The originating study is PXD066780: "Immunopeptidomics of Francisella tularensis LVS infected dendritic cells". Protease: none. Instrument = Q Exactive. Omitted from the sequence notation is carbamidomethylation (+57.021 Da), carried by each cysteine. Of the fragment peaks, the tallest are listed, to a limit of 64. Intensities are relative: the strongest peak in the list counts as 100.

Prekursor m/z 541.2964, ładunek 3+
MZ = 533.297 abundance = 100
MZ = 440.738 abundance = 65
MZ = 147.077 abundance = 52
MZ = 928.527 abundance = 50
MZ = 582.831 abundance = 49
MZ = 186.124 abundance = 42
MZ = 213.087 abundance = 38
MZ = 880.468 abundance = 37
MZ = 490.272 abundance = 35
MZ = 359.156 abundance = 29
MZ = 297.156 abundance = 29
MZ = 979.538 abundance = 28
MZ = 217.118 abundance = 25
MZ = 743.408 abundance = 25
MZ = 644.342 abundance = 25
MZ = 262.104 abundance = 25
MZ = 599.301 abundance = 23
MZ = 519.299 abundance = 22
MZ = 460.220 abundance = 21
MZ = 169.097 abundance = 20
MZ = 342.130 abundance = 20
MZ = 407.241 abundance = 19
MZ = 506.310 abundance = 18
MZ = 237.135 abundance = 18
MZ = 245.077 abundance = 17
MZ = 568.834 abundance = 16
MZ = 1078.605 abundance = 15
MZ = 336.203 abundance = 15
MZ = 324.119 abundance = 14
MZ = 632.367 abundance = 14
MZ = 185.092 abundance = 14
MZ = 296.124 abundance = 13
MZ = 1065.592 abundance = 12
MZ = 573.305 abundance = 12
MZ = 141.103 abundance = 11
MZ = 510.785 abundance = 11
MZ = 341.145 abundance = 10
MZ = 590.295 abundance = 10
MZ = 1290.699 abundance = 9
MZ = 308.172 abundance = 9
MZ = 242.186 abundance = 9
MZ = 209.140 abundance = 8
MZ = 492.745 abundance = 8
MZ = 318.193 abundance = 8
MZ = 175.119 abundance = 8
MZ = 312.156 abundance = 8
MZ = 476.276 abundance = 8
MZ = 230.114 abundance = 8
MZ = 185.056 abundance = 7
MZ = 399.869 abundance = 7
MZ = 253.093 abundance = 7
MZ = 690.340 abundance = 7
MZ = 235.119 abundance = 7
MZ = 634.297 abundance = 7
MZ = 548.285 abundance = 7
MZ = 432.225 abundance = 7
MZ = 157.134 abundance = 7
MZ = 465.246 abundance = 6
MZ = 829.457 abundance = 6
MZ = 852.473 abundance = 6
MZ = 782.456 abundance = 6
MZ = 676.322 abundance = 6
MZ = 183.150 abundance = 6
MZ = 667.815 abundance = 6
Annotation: y1 147.077, y2 262.104, y3 359.156, b2 186.124, b8 829.457, b9 928.527, b10 1065.592, b10^2+ 533.297, b11^2+ 582.831, b12^2+ 632.367, y2-NH3 245.077, y3-H2O 341.145, y3-NH3 342.130, b2-NH3 169.097, b4-H2O 336.203, b5-NH3 465.246, internal-PAQ 297.156, internal-AVH 308.172, internal-VPD 312.156, internal-AVHV 407.241, internal-PAQY 460.220, internal-PAQYI 573.305, internal-PAQYIA 644.342
Peptide: GKPAQYIAVHVVPDQ - 99%
Molecular formula: C74H116N20O21
Theoretical neutral mass: 1620.8624 Da
Error: +3.1 ppm
Cleavages seen: 8 of 14
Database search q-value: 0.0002
Protein match: Macrophage migration inhibitory factor (Mif, P34884)
Protein positions: 32-46
Species: Mus musculus
Neutral mass: 1620.867 Da
Residues the ladder does not order: G1-K2, P3-A8